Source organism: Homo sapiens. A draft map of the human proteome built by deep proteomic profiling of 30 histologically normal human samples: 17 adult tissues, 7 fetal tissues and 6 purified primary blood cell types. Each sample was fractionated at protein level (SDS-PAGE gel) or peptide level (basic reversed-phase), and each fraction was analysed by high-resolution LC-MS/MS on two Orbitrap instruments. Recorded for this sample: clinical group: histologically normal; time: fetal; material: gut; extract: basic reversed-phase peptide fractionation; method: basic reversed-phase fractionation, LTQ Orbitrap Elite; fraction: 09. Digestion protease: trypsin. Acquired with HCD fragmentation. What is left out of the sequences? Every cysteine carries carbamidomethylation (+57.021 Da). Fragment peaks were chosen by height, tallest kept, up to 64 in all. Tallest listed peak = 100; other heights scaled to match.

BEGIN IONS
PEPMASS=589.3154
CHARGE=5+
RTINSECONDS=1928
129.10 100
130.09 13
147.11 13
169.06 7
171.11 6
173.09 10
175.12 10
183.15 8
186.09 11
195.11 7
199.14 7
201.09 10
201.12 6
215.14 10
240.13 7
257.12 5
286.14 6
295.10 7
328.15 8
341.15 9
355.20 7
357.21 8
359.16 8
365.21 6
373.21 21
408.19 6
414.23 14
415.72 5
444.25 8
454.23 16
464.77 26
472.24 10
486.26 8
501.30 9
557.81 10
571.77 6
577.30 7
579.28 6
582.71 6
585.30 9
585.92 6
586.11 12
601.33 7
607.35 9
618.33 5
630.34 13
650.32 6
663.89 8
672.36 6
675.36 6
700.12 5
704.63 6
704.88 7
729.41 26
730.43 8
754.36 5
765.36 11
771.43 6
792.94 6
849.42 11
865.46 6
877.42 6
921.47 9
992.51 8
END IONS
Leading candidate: KVEEKSEEVATKEELVADAKVEKPEK
Confidence: 99%
Modified residues: none
Theoretical neutral mass: 2941.5496 Da
Share of listed intensity explained: 53%
Taxon: Homo sapiens
Observed mass: 2941.541 Da
Residues whose order the peaks leave open: K1-E3, K5-E7, E8-K12, A17-D18, A19-K20, P24-E25
Peak identities: y1-H2O at 129.10, y1-NH3 at 130.09, y1 at 147.11, internal VAD at 286.14, y3-H2O at 355.20, b3 at 357.21, y6^2 at 365.21, y3 at 373.21, internal DAKV at 414.23, b7^2 at 415.72, y8^2 at 464.77, b4 at 486.26, y4 at 501.30, y10^2 at 557.81, b15^3 at 577.30, precursor-NH3^5 at 585.92, precursor-NH3^5+i at 586.11, y11^2 at 607.35, y5 at 630.34, y12^2 at 663.89, b18^3 at 672.36, y6 at 729.41, y14^2 at 792.94, b15^2 at 865.46